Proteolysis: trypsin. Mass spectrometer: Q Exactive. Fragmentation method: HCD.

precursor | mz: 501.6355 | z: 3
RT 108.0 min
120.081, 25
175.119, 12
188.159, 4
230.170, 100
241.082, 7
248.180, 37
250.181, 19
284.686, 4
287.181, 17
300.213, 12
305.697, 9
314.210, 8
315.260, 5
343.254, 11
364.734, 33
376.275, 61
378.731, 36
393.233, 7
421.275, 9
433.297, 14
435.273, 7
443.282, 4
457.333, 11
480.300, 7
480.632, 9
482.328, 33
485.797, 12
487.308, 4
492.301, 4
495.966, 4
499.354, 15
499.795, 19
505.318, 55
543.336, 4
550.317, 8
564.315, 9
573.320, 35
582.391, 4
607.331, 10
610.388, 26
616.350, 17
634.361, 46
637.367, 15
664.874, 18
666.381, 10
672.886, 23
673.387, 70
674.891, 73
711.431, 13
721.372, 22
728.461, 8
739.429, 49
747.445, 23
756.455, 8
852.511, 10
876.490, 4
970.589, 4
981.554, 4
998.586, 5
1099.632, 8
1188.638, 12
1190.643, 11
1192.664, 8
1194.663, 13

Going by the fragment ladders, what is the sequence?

The precursor appears at m/z 501.6355 with charge 3+; its neutral mass is 1501.885 Da.

The y series goes from the C-terminus, and its starting value is water plus a proton (19.018):
y1 376.275: +357.257 = K(+229.16)
y2 505.318: +129.043 = E
y3 634.361: +129.043 = E
y4 747.445: +113.084 = L/I
y5 876.490: +129.045 = E
Beyond the last y ion, up to the whole peptide (MH+): 626.40 = residues not identified by this step

Series: b; read from: N-terminus; start: a proton (1.007):
b1 343.254: +342.247 = L/I with the terminal +229.16
b2 499.354: +156.100 = R
b4 756.455: +257.101 = possibly A + W, or C(+57.02) + P, or E + Q
b6 998.586: +242.131 = possibly E + L/I
Remaining mass between the last b ion and MH+ - H2O: 486.30 = possibly E + K(+229.16)

Between the cleavages of b 499.354 and y 876.490, by the precursor mass: 128.06 = Q

This spectrum was matched to [+229.1629]-LRQELEEK[+229.1629], which has a computed mass of 1501.887 Da. Telling L from I takes more than these masses.

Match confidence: firm, 99%
Assigned peaks:
230.17	tag ion
376.28	y1
505.32	y2
739.43	b4-NH3
634.36	y3
378.73	b4++
482.33	b2-NH3
610.39	b3-NH3
747.45	y4
499.80	b6++
250.18	b2++
616.35	y3-H2O
499.35	b2
343.25	b1
852.51	b5-NH3
305.70	b3-NH3++
564.32	b7++
728.46	a4
756.46	b4
314.21	b3++
435.27	b5++
315.26	a1
998.59	b6
876.49	y5
487.31	y2-H2O
970.59	a6
981.55	b6-NH3